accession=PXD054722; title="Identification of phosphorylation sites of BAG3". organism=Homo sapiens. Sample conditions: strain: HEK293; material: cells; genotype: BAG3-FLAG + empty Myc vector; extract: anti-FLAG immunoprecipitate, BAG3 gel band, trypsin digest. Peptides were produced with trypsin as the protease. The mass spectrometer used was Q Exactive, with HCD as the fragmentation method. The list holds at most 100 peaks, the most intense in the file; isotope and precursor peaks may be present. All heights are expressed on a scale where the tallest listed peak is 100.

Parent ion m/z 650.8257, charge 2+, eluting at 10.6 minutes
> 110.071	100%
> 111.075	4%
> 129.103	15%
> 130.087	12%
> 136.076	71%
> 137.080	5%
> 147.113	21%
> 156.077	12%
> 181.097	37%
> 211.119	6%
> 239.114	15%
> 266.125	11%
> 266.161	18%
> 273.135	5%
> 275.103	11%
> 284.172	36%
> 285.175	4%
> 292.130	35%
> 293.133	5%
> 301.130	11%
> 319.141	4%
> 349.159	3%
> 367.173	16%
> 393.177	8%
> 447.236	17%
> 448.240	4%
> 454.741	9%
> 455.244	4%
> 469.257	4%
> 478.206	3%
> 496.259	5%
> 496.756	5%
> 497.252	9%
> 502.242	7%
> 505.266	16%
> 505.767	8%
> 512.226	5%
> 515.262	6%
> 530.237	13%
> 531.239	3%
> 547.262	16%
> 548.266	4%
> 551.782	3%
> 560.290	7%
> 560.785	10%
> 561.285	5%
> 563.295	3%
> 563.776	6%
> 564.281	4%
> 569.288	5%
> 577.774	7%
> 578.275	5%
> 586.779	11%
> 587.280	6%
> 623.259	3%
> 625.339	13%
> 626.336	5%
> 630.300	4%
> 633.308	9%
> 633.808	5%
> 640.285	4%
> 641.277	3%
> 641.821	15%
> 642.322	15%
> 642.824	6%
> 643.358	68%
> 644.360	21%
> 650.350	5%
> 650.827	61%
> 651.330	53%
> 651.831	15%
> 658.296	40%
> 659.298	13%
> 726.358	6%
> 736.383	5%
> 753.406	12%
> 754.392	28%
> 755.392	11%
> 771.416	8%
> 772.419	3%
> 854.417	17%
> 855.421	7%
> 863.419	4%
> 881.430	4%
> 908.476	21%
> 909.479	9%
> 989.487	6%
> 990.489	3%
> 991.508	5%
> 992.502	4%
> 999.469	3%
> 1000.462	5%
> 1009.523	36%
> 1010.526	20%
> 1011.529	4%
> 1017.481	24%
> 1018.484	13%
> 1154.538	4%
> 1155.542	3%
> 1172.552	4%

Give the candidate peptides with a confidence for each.
- YQTHQPVYHK (confidence 0.99)

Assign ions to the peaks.
147.113 -> y1, 284.172 -> y2, 447.236 -> y3, 643.358 -> y5, 771.416 -> y6, 908.476 -> y7, 454.741 -> y7++, 1009.523 -> y8, 505.266 -> y8++, 292.130 -> b2, 393.177 -> b3, 530.237 -> b4, 658.296 -> b5, 854.417 -> b7, 1017.481 -> b8, 1154.538 -> b9, 577.774 -> b9++, 129.103 -> y1-H2O, 130.087 -> y1-NH3, 266.161 -> y2-H2O, 754.392 -> y6-NH3, 991.508 -> y8-H2O, 496.259 -> y8-H2O++, 560.290 -> y9-H2O++, 560.785 -> y9-NH3++, 275.103 -> b2-NH3, 512.226 -> b4-H2O, 640.285 -> b5-H2O, 999.469 -> b8-H2O, 1000.462 -> b8-NH3, 502.242 -> a4, 630.300 -> a5, 989.487 -> a8, 641.821 -> p-H2O++, 650.827 -> p++, 211.119 -> int TH-CO, 239.114 -> int TH, 266.125 -> int HQ, 273.135 -> int YH-CO, 301.130 -> int YH, 367.173 -> int QTH, 497.252 -> int PVYH, 110.071 -> H immonium, 136.076 -> Y immonium, 111.075 -> H immonium isotope, 137.080 -> Y immonium isotope, 285.175 -> y2 isotope, 293.133 -> b2 isotope, 448.240 -> y3 isotope, 455.244 -> y7++ isotope, 505.767 -> y8++ isotope, 531.239 -> b4 isotope, 561.285 -> y9-NH3++ isotope, 578.275 -> b9++ isotope, 642.322 -> p-H2O++ isotope, 642.824 -> p-H2O++ 2nd isotope, 644.360 -> y5 isotope, 651.330 -> p++ isotope, 651.831 -> p++ 2nd isotope, 659.298 -> b5 isotope, 755.392 -> y6-NH3 isotope, 772.419 -> y6 isotope, 855.421 -> b7 isotope, 909.479 -> y7 isotope, 990.489 -> a8 isotope, 992.502 -> y8-H2O isotope, 1010.526 -> y8 isotope, 1011.529 -> y8 2nd isotope, 1018.484 -> b8 isotope, 1155.542 -> b9 isotope